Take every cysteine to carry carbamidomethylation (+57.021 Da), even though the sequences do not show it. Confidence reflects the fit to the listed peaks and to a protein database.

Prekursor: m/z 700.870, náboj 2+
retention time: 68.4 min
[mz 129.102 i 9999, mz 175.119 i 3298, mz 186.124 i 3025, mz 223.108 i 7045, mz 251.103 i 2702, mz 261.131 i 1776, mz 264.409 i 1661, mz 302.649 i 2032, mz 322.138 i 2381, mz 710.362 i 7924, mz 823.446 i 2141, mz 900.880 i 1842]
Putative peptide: SYAAGKIPGSFFR
Estimated confidence: 90%
PTMs: none
Share of listed intensity explained: 62%
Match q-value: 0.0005
Measured neutral mass: 1399.725 Da
What each peak is:
175.12 y1
186.12 internal-GK
223.11 a2
251.10 b2
322.14 b3
710.36 y6
823.45 y7

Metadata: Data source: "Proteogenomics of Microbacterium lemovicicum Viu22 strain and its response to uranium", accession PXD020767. Sample organism: Microbacterium sp. LEw-1055. Shotgun proteomics of the bacterium Microbacterium lemovicicum Viu22 exposed to 10 µM uranyl nitrate versus an untreated control, sampled at 30 min, 4 h and 24 h. Proteins were identified against a database derived from the strain's complete genome. Experimental condition: strain: Viu22. Cleaved with trypsin. Spectra were acquired on Q Exactive HF.